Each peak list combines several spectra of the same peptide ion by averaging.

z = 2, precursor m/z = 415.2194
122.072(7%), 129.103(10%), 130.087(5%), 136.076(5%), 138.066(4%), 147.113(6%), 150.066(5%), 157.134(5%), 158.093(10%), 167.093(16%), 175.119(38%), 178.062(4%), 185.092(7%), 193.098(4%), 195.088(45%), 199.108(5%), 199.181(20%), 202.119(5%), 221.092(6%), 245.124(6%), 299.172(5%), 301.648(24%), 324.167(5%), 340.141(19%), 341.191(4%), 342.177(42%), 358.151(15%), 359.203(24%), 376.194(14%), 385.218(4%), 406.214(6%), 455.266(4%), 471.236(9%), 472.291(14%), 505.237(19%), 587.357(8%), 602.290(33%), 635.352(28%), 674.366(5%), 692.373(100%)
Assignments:
immonium Y 136.076
y1-NH3 158.093
a2 167.093
y1 175.119
internal PS 185.092
internal GY-CO 193.098
b2 195.088
internal GY 221.092
y2-NH3 245.124
b3-H2O 340.141
y3-H2O 341.191
y3-NH3 342.177
b3 358.151
y3 359.203
precursor-H2O++ 406.214
y4-NH3 455.266
b4 471.236
y4 472.291
y5 635.352
y6-H2O 674.366
y6 692.373
Ranked matches:
#1 HGYLPSR, 99%
Modified residues: none; Molecular formula: C37H56N12O10; Calculated mass: 828.4242 Da; Share of listed intensity explained: 69%; Cleavages seen: 5 of 6; Source protein: Pyruvate dehydrogenase E1 component (aceE, P0AFG8); Taxon: Escherichia coli

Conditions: Species: Escherichia coli. Fragmentation by HCD.